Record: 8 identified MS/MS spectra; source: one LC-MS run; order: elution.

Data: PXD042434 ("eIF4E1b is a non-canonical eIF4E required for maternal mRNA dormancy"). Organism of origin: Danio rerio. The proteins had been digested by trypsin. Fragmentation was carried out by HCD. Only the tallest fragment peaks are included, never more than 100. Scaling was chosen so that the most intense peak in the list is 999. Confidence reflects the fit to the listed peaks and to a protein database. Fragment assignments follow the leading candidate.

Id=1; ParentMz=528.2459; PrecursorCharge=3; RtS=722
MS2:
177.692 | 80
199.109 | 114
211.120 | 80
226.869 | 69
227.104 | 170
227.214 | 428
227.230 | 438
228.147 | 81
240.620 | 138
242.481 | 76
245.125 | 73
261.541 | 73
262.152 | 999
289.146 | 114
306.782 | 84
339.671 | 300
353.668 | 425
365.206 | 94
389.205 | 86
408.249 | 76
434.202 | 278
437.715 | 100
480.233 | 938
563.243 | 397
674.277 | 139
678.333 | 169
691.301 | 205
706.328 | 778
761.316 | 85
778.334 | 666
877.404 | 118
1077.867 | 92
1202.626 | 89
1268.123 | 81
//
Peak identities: 262.152 is y2 +SR; 434.202 is y4 +GD; 563.243 is y5 +E; 691.301 is y6 +Q; 778.334 is y7 +S; 877.404 is y8 +V; 228.147 is b2 +AR; 365.206 is b3 +H; 480.233 is b4 +D; 240.620 is b4 2+; 289.146 is b5 2+ +P; 706.328 is b6 +E; 353.668 is b6 2+; 245.125 is y2-NH3; 674.277 is y6-NH3; 211.120 is b2-NH3; 437.715 is b8-H2O 2+; 678.333 is a6; 199.109 is PE-CO internal; 227.104 is PE internal
Match: ARHDPEVSQEGDSR - 99%
Intensity explained: 75% | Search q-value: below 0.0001

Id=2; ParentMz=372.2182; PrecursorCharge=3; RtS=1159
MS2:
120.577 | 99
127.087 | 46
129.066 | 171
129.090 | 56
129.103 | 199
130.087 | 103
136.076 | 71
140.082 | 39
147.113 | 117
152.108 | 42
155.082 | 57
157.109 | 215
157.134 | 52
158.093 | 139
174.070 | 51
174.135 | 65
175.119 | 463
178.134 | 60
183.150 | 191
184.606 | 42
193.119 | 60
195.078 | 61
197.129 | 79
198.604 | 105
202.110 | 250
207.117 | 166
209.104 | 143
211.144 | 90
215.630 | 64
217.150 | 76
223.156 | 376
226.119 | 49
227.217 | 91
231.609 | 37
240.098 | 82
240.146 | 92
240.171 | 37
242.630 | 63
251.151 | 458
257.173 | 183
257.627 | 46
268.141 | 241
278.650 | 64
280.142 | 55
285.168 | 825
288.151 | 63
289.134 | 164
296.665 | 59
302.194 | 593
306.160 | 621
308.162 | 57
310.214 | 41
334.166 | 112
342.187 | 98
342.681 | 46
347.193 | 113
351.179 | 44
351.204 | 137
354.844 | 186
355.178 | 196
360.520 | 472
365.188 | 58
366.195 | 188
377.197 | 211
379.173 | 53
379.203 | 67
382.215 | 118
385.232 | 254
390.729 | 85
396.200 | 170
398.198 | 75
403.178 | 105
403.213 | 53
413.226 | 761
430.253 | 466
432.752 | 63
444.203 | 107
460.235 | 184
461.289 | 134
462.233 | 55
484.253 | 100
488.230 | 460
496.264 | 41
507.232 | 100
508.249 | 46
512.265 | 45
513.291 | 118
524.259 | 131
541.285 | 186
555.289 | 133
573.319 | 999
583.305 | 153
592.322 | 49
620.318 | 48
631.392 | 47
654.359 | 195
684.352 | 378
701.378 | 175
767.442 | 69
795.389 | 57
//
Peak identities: 147.113 is y1 +K; 347.193 is y3 +AE; 484.253 is y4 +H; 242.630 is y4 2+; 555.289 is y5 +A; 654.359 is y6 +V; 767.442 is y7 +I; 432.752 is y8 2+ +P; 251.151 is b2 +HL; 461.289 is b4 +PI; 631.392 is b6 +VA; 129.103 is y1-H2O; 130.087 is y1-NH3; 223.156 is a2
Match: HLPIVAHAEK - 90%
Intensity explained: 14% | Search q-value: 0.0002

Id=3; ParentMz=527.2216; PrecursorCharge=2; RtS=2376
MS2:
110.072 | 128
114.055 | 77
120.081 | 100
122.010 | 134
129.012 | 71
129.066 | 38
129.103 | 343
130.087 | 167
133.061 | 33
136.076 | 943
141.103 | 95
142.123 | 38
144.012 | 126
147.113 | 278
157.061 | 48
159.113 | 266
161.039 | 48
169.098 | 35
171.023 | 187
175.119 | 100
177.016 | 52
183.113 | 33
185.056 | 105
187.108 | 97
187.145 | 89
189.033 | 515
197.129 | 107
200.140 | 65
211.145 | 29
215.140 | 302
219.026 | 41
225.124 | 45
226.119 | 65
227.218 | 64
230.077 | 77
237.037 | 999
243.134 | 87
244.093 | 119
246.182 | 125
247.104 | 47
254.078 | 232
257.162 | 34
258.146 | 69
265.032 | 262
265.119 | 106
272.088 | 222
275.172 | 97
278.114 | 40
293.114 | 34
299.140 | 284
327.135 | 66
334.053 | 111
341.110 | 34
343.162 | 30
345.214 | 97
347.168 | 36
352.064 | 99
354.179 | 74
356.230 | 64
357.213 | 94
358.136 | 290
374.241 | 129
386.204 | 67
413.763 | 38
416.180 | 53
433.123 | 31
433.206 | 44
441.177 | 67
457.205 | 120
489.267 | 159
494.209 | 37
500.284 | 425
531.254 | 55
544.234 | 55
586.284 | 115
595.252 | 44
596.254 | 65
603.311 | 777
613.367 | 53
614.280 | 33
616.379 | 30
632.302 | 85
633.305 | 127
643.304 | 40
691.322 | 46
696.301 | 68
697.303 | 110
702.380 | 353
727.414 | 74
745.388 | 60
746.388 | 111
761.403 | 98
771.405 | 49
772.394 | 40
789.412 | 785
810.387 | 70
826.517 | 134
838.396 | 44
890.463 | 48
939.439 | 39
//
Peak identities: 147.113 is y1 +K; 246.182 is y2 +V; 374.241 is y3 +Q; 489.267 is y4 +D; 603.311 is y5 +N; 702.380 is y6 +V; 789.412 is y7 +S; 265.032 is b2 +DC[+45.9877]; 352.064 is b3 +S; 129.103 is y1-H2O; 130.087 is y1-NH3; 356.230 is y3-H2O; 357.213 is y3-NH3; 586.284 is y5-NH3; 771.405 is y7-H2O; 386.204 is y7-H2O 2+; 334.053 is b3-H2O; 433.123 is b4-H2O; 237.037 is a2; 343.162 is DQV internal; 358.136 is NDQ internal; 416.180 is SVND internal; 457.205 is VNDQ internal
Match: DC[+45.9877]SVNDQVK - 90%

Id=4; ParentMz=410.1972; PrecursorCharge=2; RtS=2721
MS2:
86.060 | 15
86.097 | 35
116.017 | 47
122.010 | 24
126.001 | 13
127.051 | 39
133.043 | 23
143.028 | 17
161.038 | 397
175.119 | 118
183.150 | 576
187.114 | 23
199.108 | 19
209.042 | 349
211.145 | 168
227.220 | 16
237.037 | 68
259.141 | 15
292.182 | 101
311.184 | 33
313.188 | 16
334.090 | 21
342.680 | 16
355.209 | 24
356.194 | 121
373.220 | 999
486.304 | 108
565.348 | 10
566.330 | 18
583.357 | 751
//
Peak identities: 175.119 is y1 +R; 373.220 is y3 +PT; 486.304 is y4 +I; 583.357 is y5 +P; 292.182 is y5 2+; 237.037 is b2 +SC[+45.9877]; 334.090 is b3 +P; 259.141 is y2-NH3; 355.209 is y3-H2O; 356.194 is y3-NH3; 565.348 is y5-H2O; 566.330 is y5-NH3; 209.042 is a2; 183.150 is PI-CO internal; 199.108 is PT internal; 211.145 is PI internal; 86.097 is immonium L/I
Match: SC[+45.9877]PIPTR - 90%

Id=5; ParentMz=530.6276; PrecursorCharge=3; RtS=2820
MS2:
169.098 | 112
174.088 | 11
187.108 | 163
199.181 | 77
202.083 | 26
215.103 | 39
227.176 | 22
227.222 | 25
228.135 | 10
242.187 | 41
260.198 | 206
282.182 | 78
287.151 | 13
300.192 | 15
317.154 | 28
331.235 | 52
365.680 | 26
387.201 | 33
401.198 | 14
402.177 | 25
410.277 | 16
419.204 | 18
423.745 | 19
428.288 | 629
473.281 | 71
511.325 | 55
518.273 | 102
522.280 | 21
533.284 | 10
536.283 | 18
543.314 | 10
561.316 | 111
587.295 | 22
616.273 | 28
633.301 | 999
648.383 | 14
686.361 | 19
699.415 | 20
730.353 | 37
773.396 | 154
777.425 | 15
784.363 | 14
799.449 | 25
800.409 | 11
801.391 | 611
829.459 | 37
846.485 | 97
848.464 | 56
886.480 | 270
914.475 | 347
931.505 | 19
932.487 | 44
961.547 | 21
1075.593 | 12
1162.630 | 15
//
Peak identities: 260.198 is y2 +LK; 511.325 is y5 +PGP; 648.383 is y6 +H; 777.425 is y7 +E; 848.464 is y8 +A; 961.547 is y9 +I; 1075.593 is y10 +N; 1162.630 is y11 +S; 227.176 is b2 +LL; 242.187 is y2-H2O; 199.181 is a2
Match: LLNSSNIAEHPGPLK - 90%
Intensity explained: 11% | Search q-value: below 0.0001
Another precursor seems to contribute: DVFRDPALK [z=2] - 215.103 is b2; 331.235 is y3; 428.288 is y4; 518.273 is b4; 543.314 is y5; 633.301 is b5; 699.415 is y6; 730.353 is b6; 801.391 is b7; 846.485 is y7; 914.475 is b8

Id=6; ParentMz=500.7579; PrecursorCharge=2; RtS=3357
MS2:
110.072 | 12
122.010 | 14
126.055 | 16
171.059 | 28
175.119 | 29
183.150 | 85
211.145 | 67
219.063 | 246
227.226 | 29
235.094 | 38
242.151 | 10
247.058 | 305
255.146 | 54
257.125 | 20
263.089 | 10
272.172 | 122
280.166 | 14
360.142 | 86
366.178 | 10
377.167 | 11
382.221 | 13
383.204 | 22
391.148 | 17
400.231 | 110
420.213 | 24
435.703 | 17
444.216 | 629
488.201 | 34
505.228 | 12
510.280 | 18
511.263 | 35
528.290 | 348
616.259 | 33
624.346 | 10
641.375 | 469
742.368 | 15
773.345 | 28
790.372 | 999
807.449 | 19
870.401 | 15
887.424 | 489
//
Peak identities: 175.119 is y1 +R; 272.172 is y2 +P; 400.231 is y3 +Q; 528.290 is y4 +Q; 641.375 is y5 +I; 790.372 is y6 +C[+45.9877]; 887.424 is y7 +P; 444.216 is y7 2+; 211.145 is b2 +IP; 360.142 is b3 +C[+45.9877]; 255.146 is y2-NH3; 382.221 is y3-H2O; 383.204 is y3-NH3; 510.280 is y4-H2O; 511.263 is y4-NH3; 624.346 is y5-NH3; 773.345 is y6-NH3; 870.401 is y7-NH3; 435.703 is y7-NH3 2+; 183.150 is a2; 219.063 is PC[+45.9877]-CO internal; 235.094 is C[+45.9877]I-CO internal; 242.151 is IQ internal; 247.058 is PC[+45.9877] internal; 257.125 is QQ internal; 263.089 is C[+45.9877]I internal; 391.148 is C[+45.9877]IQ internal; 488.201 is PC[+45.9877]IQ internal; 616.259 is PC[+45.9877]IQQ internal
Match: IPC[+45.9877]IQQPR - 90%

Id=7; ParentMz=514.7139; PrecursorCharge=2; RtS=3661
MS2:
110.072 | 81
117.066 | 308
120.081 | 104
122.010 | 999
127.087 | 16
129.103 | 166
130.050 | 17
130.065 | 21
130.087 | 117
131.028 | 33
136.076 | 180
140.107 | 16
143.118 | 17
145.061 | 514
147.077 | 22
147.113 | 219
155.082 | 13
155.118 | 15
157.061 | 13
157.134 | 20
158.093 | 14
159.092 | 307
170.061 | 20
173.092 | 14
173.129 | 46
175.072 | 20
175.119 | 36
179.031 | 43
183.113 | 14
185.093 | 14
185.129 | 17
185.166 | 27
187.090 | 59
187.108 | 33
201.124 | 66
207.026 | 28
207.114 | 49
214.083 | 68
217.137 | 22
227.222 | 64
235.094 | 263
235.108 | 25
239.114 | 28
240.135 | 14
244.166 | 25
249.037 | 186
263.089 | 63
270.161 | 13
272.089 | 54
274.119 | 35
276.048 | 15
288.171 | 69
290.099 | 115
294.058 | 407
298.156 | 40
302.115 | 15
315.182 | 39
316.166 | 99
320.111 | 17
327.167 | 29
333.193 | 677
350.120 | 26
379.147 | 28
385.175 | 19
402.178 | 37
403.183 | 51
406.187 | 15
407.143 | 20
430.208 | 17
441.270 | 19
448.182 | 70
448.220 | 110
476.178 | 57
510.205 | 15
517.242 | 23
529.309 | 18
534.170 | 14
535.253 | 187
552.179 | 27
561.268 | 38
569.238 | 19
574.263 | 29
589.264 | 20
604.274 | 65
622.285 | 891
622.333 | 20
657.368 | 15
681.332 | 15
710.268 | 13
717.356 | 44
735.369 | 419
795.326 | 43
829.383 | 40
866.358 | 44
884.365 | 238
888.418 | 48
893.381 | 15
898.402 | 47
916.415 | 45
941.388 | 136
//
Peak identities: 147.113 is y1 +K; 333.193 is y2 +W; 448.220 is y3 +D; 535.253 is y4 +S; 622.285 is y5 +S; 735.369 is y6 +L; 884.365 is y7 +C[+45.9877]; 941.388 is y8 +G; 145.061 is b2 +SG; 294.058 is b3 +C[+45.9877]; 407.143 is b4 +L; 129.103 is y1-H2O; 130.087 is y1-NH3; 315.182 is y2-H2O; 316.166 is y2-NH3; 430.208 is y3-H2O; 517.242 is y4-H2O; 604.274 is y5-H2O; 717.356 is y6-H2O; 866.358 is y7-H2O; 276.048 is b3-H2O; 117.066 is a2; 379.147 is a4; 147.077 is SS-CO internal; 157.061 is SS-H2O internal; 173.129 is LS-CO internal; 175.072 is SS internal; 179.031 is GC[+45.9877]-CO internal; 183.113 is LS-H2O internal; 201.124 is LS internal; 207.026 is GC[+45.9877] internal; 235.094 is C[+45.9877]L-CO internal; 263.089 is C[+45.9877]L internal; 272.089 is SSD-H2O internal; 274.119 is DW-CO internal; 290.099 is SSD internal; 302.115 is DW internal; 320.111 is GC[+45.9877]L internal; 350.120 is C[+45.9877]LS internal; 403.183 is LSSD internal; 476.178 is SSDW internal; 159.092 is immonium W
Match: SGC[+45.9877]LSSDWK - 90%

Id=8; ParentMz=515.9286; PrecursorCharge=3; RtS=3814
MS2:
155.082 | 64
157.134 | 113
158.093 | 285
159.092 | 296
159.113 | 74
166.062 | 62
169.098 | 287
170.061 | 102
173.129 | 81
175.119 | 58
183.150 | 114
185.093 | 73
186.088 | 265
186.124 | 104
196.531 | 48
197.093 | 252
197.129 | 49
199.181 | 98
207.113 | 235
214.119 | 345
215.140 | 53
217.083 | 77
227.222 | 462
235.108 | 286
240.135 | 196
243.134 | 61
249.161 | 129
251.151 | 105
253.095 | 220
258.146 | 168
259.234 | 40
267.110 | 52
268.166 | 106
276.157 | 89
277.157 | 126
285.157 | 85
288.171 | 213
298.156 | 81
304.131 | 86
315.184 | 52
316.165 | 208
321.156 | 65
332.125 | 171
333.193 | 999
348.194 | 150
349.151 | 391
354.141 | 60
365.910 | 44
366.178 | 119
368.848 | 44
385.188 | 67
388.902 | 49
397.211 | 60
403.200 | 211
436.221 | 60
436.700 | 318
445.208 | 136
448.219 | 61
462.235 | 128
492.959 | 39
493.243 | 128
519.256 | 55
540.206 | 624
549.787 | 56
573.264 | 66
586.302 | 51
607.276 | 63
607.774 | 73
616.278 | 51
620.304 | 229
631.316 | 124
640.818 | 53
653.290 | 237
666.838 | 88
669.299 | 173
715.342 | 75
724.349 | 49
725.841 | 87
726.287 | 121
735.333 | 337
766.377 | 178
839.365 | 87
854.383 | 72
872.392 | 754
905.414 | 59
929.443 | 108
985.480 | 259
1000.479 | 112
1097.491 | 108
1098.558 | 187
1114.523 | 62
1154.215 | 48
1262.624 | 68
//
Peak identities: 333.193 is y2 +WK; 519.256 is y4 +AD; 620.304 is y5 +T; 735.333 is y6 +D; 872.392 is y7 +H; 436.700 is y7 2+; 985.480 is y8 +I; 493.243 is y8 2+; 631.316 is y10 2+ +YL; 666.838 is y11 2+ +A; 214.119 is b2 +VN; 285.157 is b3 +A; 448.219 is b4 +Y; 1098.558 is b10; 549.787 is b10 2+; 315.184 is y2-H2O; 316.165 is y2-NH3; 854.383 is y7-H2O; 715.342 is y12-NH3 2+; 197.093 is b2-NH3; 186.124 is a2; 348.194 is AYL internal; 349.151 is NAY internal; 354.141 is HDT internal; 366.178 is IHD internal; 462.235 is NAYL internal; 159.092 is immonium W
Match: VNAYLIHDTADWK - 99%
Intensity explained: 43% | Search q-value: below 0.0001